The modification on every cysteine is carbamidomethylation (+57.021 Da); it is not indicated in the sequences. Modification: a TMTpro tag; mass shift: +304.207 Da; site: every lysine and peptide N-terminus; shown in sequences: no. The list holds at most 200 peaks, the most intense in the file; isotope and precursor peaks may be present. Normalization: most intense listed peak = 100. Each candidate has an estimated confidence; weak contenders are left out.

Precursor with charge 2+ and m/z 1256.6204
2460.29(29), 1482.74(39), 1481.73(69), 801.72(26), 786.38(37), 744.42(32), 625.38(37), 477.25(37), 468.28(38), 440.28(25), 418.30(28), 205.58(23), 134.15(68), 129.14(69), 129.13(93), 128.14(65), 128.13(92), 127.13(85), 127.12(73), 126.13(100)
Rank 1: YYLATDPMSGAVFLSDTNSR
Posterior probability: 60%
Measured neutral mass: 2511.226 Da
Peak assignments: y4+ = 477.25, y14+ = 1481.73, b1+ = 468.28, b3+ = 744.42, a1+ = 440.28, reporter = 126.13, reporter = 127.12, reporter = 127.13, reporter = 128.13, reporter = 128.14, reporter = 129.13, reporter = 129.14, reporter = 134.15, y14+ iso1 = 1482.74

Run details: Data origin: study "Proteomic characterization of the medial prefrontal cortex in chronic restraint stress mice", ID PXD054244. The biological material was derived from Mus musculus. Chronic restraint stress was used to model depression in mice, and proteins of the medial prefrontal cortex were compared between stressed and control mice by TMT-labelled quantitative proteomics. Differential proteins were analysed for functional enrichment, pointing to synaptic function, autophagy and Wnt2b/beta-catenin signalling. Sample conditions: material: medial prefrontal cortex. For digestion, trypsin was used. Analysis was carried out on Orbitrap Fusion Lumos.